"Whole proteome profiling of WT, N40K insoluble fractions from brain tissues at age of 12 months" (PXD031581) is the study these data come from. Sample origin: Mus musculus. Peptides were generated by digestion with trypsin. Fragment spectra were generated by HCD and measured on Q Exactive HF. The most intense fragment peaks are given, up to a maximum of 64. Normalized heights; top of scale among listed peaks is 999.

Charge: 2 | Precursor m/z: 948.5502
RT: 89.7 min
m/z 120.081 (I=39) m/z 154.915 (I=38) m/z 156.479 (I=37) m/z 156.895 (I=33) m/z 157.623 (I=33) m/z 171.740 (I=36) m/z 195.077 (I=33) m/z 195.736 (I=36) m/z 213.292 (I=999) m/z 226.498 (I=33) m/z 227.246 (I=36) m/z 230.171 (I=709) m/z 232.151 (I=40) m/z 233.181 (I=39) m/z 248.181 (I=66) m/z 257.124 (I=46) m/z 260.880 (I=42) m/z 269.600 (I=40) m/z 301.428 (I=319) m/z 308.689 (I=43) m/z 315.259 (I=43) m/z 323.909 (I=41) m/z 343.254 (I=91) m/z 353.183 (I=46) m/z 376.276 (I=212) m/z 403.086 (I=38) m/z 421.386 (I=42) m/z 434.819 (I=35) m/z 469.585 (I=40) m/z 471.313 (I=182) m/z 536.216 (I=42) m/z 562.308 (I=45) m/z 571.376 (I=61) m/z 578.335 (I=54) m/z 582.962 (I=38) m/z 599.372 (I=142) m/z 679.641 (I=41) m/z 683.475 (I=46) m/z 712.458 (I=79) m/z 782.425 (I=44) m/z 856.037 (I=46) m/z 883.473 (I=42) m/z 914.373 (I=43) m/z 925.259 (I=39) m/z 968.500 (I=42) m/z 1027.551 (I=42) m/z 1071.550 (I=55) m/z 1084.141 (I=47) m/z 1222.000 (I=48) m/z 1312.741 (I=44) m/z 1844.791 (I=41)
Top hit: [TMT6plex]-IQQILTSTGFSDK[TMT6plex]
Estimated probability: 99%
Next best: none
PTMs: a TMT 6/10/11-plex tag on the N-terminus and a TMT 6/10/11-plex tag on K13; Elemental formula: C79[13C]8H144N18[15N]2O26; Theoretical neutral mass: 1895.0770 Da; Explained intensity: 39%; Bond coverage: 9 of 12; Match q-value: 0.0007; Observed mass: 1895.086 Da
Annotated peaks: 230.171 -> whole tag; 376.276 -> y1; 471.313 -> b2; 599.372 -> b3; 343.254 -> b1; 712.458 -> b4; 571.376 -> a3; 1071.550 -> y8; 578.335 -> y3; 782.425 -> y5; 315.259 -> a1; 883.473 -> y6; 120.081 -> imm F